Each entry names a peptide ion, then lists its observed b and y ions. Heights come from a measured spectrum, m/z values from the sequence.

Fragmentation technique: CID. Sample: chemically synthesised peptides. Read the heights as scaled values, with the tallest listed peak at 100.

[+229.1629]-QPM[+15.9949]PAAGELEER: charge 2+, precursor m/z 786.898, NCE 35
304.162 22 y2
358.229 76 b1
402.198 2 y7++
433.204 3 y3
455.282 3 b2
486.243 3 y9++
546.288 18 y4
559.761 3 y10++
602.317 12 b3
608.287 8 y11++
675.331 5 y5
699.370 3 b4
732.352 25 y6
770.407 17 b5
803.389 6 y7
841.444 9 b6
874.427 1 y8
898.465 3 b7
971.479 30 y9
1027.508 17 b8
1118.515 2 y10
1140.592 5 b9
1215.567 100 y11
1269.635 22 b10
1398.677 12 b11

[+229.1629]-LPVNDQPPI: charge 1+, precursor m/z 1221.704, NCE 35
343.254 2 b1
539.375 4 b3
653.418 5 b4
768.445 88 b5
879.457 22 y8
896.504 100 b6
993.557 14 b7
1090.609 2 b8

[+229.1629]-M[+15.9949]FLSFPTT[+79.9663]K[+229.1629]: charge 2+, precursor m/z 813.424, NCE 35
376.276 26 y1
377.206 7 b1
524.274 3 b2
625.325 12 y8++
637.358 9 b3
658.337 3 y3
724.390 9 b4
755.390 100 y4
871.459 17 b5
902.459 4 y5
989.491 5 y6
1069.559 2 b7
1102.575 2 y7
1249.643 3 y8

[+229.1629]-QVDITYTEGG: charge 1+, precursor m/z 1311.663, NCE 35
457.297 12 b2
572.324 97 b3
685.408 50 b4
786.456 52 b5
949.519 52 b6
1050.567 44 b7
1179.609 100 b8
1236.631 31 b9

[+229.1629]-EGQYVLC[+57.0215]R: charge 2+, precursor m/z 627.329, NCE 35
274.155 6 y4++
335.150 7 y2
359.213 30 b1
416.234 10 b2
448.234 13 y3
544.293 36 b3
547.302 13 y4
707.356 67 b4
710.365 21 y5
806.425 100 b5
838.424 7 y6
895.445 70 y7
919.509 73 b6
1079.539 28 b7

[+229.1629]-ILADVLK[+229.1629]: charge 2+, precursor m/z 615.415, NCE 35
343.254 38 b1
376.276 29 y1
444.292 2 y6++
456.338 33 b2
489.360 24 y2
527.375 21 b3
588.428 100 y3
642.402 85 b4
703.455 26 y4
741.471 21 b5
774.492 39 y5
854.555 20 b6
887.576 58 y6

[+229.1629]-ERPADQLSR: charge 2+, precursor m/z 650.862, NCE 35
262.151 1 y2
359.213 5 b1
375.235 2 y3
399.719 8 b5++
463.748 3 b6++
471.759 11 y8++
503.294 80 y4
515.314 12 b2
520.290 3 b7++
563.806 5 b8++
612.367 7 b3
618.321 11 y5
683.404 2 b4
786.410 17 y7
798.431 100 b5
926.489 2 b6
942.512 3 y8
1039.573 2 b7
1126.605 7 b8

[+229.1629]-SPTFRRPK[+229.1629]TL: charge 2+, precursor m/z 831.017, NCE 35
317.202 12 b1
573.869 8 y7++
662.371 4 b4
672.919 27 y9++
687.460 85 y4
714.946 12 b8++
765.469 100 b9++
818.472 8 b5
843.561 23 y5
974.573 35 b6
1344.831 8 y9

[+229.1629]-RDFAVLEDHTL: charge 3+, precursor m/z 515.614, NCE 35
233.150 12 y2
251.153 15 b2++
360.206 4 b4++
370.208 4 y3
386.271 15 b1
409.740 12 b5++
449.237 4 y8++
466.282 100 b6++
485.235 8 y4
501.298 23 b2
530.803 58 b7++
588.317 81 b8++
648.367 15 b3
656.846 88 b9++
707.370 4 b10++